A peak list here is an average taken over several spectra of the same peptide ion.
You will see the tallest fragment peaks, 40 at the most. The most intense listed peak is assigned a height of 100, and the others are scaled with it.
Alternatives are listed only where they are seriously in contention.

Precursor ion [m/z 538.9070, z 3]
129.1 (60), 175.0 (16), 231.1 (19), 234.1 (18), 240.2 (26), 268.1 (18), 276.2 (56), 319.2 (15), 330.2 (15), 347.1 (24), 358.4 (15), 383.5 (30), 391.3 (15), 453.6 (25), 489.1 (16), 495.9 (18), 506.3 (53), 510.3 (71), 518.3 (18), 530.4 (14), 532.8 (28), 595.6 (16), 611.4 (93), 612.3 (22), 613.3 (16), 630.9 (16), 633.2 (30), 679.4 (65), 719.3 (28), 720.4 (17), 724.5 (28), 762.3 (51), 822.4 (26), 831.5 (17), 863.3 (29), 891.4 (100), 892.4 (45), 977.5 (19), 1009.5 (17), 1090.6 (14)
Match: RMDDDEEITYTAR, near certain
Modified residues: none; Monoisotopic mass: 1613.6992 Da
Assignments: 175.0 y1; 510.3 y4; 611.4 y5; 724.5 y6; 518.3 b4; 633.2 b5; 762.3 b6; 891.4 b7; 330.2 y3-17; 129.1 a1; 612.3 y5+i; 892.4 b7+i

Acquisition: Sample: Escherichia coli. Ions fragmented via HCD. MS2 resolution: low (0.5 m/z tolerance).